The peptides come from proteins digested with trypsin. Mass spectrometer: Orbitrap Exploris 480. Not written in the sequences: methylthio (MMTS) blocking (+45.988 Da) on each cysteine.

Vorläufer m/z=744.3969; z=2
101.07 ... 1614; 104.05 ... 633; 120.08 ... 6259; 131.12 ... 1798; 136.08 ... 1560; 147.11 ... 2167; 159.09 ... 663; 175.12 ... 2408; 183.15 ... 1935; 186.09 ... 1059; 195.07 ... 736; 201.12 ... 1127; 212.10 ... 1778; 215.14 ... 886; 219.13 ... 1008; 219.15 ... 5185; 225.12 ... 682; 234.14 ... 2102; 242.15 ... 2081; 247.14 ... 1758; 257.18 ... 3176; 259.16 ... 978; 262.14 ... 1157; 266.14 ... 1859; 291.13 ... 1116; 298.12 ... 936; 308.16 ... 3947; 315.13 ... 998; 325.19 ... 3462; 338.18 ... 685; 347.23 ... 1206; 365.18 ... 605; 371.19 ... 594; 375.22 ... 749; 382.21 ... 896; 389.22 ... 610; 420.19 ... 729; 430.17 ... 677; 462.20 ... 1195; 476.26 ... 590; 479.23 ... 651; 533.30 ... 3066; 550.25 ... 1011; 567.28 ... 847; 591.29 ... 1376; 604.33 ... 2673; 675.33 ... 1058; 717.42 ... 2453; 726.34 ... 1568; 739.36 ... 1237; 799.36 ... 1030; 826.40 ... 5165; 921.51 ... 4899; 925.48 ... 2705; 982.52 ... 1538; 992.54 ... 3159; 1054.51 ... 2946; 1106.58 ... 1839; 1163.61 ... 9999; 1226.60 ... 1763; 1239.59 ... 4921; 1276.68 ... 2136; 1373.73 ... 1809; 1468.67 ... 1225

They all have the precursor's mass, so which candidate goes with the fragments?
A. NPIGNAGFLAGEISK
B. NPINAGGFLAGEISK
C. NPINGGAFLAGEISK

Option A, NPIGNAGFLAGEISK.

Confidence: near certain
Peak identities:
120.08	immonium F
147.11	y1
186.09	internal NA
195.07	b2-NH3
201.12	internal IS
212.10	b2
234.14	y2
242.15	internal LAG
308.16	b3-NH3
325.19	b3
347.23	y3
365.18	b4-NH3
382.21	b4
389.22	internal AGFL
476.26	y4
479.23	b5-NH3
533.30	y5
550.25	b6-NH3
567.28	b6
604.33	y6
717.42	y7
921.51	y9
992.54	y10
1106.58	y11
1163.61	y12
1276.68	y13
1373.73	y14